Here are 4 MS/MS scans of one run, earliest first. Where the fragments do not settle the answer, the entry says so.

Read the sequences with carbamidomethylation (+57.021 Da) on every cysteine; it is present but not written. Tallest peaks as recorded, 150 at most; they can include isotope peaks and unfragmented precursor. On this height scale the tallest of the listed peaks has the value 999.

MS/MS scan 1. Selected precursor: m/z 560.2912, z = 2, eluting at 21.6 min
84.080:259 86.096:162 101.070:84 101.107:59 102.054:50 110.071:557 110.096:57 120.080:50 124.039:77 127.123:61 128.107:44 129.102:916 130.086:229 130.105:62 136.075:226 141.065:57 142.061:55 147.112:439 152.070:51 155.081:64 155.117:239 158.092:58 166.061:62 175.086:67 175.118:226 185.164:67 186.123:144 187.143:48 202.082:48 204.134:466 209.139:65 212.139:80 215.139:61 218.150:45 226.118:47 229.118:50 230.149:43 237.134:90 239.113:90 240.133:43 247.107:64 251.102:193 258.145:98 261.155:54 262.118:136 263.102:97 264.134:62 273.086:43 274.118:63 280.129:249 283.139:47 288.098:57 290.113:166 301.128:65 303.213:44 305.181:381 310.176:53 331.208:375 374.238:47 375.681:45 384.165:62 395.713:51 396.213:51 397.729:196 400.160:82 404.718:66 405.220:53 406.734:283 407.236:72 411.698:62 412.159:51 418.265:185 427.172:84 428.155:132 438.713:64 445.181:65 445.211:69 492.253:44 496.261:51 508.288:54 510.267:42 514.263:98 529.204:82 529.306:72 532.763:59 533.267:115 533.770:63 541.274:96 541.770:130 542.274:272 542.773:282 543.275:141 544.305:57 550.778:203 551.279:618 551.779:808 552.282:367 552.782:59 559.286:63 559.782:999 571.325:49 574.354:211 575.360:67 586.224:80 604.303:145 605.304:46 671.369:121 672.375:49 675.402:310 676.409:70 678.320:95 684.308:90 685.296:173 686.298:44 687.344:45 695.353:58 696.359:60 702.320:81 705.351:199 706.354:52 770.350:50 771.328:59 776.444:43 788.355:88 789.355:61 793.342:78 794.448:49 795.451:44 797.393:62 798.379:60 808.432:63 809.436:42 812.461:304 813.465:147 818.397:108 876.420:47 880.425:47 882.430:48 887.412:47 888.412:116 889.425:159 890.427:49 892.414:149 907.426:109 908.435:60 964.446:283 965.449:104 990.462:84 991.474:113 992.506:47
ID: unassigned

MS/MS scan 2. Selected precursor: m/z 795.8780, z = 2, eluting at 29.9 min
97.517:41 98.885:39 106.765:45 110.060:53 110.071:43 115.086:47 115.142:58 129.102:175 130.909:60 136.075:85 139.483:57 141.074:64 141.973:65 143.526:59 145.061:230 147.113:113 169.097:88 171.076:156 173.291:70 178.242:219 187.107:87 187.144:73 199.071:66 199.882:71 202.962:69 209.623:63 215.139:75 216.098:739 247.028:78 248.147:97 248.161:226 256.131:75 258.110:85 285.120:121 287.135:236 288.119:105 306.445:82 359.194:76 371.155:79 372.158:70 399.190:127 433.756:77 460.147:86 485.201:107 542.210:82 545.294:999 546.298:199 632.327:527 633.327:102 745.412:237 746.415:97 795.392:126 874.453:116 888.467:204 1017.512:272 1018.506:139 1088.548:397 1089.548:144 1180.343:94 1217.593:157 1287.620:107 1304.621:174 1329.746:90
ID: SGAASEAEE(me)LSPAETK, low, 60%; else SGAASEAE(me)ELSPAETK, very low, 25%
Interpreted peaks (first sequence): y(1)-H2O (129.102), b(2) (145.061), y(1) (147.113), int PA (169.097), b(3) (216.098), y(2) (248.161), int SPA (256.131), b(4) (287.135), int ASE (288.119), y(3)-H2O (359.194), int PAET (399.190), b(6)-H2O (485.201), y(5) (545.294), y(5) 13C (546.298), y(6) (632.327), y(6) 13C (633.327), y(7) (745.412), y(7) 13C (746.415), y(8) (888.467), y(9) (1017.512), y(10) (1088.548), y(10) 13C (1089.548), y(11) (1217.593), y(12) (1304.621)

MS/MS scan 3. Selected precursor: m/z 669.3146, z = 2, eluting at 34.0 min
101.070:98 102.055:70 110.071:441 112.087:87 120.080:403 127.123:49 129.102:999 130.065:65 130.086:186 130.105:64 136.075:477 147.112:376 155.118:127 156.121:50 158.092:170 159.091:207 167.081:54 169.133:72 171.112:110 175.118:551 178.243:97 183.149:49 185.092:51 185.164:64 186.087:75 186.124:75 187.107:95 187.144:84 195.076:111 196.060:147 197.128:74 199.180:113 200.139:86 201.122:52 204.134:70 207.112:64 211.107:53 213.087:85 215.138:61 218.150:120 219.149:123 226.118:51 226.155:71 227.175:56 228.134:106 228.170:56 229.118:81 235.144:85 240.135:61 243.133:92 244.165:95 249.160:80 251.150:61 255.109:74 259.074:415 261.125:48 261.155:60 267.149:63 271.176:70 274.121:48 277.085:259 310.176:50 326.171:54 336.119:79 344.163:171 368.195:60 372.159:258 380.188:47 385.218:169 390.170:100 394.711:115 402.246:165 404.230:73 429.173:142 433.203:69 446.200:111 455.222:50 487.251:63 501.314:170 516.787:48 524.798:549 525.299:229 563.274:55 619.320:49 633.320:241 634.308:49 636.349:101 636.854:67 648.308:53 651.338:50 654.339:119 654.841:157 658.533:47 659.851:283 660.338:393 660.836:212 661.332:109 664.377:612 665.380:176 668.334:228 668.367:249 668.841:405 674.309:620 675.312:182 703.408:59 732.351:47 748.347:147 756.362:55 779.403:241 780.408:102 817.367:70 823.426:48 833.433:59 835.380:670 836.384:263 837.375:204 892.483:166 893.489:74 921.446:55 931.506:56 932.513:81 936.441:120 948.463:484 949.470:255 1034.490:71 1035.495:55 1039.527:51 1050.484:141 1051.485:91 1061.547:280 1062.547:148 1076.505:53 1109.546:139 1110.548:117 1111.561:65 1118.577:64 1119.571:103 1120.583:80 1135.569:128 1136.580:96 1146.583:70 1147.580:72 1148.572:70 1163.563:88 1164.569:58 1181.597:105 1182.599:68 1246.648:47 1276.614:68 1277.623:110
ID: no peptide assigned

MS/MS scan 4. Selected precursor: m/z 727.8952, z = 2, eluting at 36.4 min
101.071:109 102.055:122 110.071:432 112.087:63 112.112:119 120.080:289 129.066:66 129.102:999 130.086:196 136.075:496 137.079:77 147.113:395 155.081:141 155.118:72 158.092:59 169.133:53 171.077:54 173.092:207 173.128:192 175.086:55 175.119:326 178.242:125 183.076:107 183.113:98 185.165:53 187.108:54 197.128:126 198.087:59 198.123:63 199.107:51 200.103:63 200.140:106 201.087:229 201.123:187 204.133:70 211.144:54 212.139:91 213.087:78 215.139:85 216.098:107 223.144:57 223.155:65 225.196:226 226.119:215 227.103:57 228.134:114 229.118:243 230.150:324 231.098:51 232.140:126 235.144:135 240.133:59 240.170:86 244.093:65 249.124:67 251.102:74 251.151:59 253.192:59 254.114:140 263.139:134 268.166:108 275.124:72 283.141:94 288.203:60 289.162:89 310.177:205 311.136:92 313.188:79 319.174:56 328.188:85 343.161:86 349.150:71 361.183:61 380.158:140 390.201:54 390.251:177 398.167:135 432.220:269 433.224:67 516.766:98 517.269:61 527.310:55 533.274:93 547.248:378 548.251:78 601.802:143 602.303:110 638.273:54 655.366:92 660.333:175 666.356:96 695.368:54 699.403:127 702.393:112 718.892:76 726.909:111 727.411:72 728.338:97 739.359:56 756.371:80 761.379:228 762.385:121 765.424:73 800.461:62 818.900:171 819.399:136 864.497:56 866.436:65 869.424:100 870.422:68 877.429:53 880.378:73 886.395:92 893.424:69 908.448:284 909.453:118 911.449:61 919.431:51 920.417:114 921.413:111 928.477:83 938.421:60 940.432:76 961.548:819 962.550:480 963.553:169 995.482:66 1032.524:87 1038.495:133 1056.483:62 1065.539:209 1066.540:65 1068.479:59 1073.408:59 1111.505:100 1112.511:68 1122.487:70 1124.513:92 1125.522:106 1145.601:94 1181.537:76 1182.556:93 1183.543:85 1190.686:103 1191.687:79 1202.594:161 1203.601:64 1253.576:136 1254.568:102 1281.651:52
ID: (+26)-IIHHQFTELYK, medium, 75%
Interpreted peaks: Imm-Q (101.071), Imm-E (102.055), Imm-H (110.071), a(1) (112.112), Imm-F (120.080), y(1)-H2O (129.102), y(1)-NH3 (130.086), Imm-Y (136.075), Imm-Y 13C (137.079), y(1) (147.113), a(2) (225.196), b(2) (253.192), y(2) (310.177), b(5)++ (328.188), b(3) (390.251), b(8)++ (516.766), b(8)++ 13C (517.269), b(4) (527.310), y(8)++ (533.274), y(9)++ (601.802), y(9)++ 13C (602.303), b(5) (655.366), precursor-H2O++ (718.892), y(7)-NH3 (911.449), y(7) (928.477), b(8) (1032.524), y(8) (1065.539), y(8) 13C (1066.540), b(9) (1145.601), y(9) (1202.594), y(9) 13C (1203.601)

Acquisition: Sample source (organism): Prevotella intermedia ATCC 25611 = DSM 20706. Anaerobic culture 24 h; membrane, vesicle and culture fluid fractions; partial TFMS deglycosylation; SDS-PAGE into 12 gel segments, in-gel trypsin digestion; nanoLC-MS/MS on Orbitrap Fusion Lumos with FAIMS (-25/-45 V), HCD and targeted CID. Proteins were subjected to digestion with trypsin. Acquisition was done on Orbitrap Fusion Lumos.